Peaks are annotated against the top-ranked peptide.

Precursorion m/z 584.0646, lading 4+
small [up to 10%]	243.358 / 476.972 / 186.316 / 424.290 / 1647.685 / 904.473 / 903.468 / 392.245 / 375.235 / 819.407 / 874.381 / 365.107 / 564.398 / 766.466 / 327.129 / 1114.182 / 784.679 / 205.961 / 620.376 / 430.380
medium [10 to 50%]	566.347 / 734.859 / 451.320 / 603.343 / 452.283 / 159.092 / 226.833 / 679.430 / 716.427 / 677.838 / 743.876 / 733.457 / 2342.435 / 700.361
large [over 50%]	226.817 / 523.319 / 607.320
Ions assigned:
y1	451.320
y2	566.347
y3	679.430
y4	766.466
y8 2+	607.320
y9 2+	700.361
y10 2+	743.876
b1	452.283
b2	523.319
b3	620.376
b4	733.457
a1	424.290
Imm-W	159.092
Peptide matches: {"(tmtpro)-FAPLNSWPDNVSLDK(tmtpro) + a sodium ion in place of a proton (+21.982 Da) (site open)": "90%"}
Precursor neutral mass: 2332.229 Da

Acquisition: Protein cleavage by trypsin. Data acquired on Orbitrap Fusion Lumos.